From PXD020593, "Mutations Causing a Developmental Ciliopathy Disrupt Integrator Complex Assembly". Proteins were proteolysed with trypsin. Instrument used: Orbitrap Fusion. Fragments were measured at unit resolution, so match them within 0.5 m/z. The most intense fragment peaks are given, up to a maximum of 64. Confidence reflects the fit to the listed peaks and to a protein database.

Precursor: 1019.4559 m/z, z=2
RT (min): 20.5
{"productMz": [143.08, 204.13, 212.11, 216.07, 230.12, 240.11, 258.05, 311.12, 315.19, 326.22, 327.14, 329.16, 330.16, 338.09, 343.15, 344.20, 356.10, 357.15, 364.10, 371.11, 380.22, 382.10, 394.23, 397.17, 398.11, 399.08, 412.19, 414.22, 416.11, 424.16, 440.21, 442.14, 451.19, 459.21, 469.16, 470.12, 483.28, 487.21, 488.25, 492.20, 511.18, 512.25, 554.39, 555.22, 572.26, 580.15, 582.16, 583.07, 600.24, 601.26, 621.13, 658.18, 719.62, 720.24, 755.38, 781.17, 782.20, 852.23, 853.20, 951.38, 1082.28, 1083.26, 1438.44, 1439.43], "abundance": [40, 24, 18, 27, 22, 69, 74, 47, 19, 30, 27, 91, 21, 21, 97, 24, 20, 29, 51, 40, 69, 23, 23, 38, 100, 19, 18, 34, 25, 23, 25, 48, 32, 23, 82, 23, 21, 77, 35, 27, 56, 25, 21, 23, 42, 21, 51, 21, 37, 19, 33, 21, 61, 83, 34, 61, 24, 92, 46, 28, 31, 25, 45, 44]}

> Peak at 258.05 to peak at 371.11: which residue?
Between the peaks lies a gap of 113.06, matching leucine or isoleucine (L/I), for which the residue mass is 113.08.

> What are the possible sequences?
LSGIASAPGSDMVAC[Carbamidomethyl]EQC[Carbamidomethyl]GK
How sure: 0.99

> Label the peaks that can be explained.
204.13	y2
230.12	a3
240.11	b3-18
258.05	b3
343.15	a4
364.10	y3
371.11	b4
414.22	a5
424.16	b5-18
442.14	b5
492.20	y4
511.18	b6-18
512.25	b6-18 M+1
572.26	a7
582.16	b7-18
583.07	b7-18 M+1
600.24	b7
601.26	b7 M+1
621.13	y5
720.24	y13^2
755.38	y14^2
781.17	y6
782.20	y6 M+1
852.23	y7
853.20	y7 M+1
951.38	y8
1082.28	y9
1083.26	y9 M+1
1438.44	y13
1439.43	y13 M+1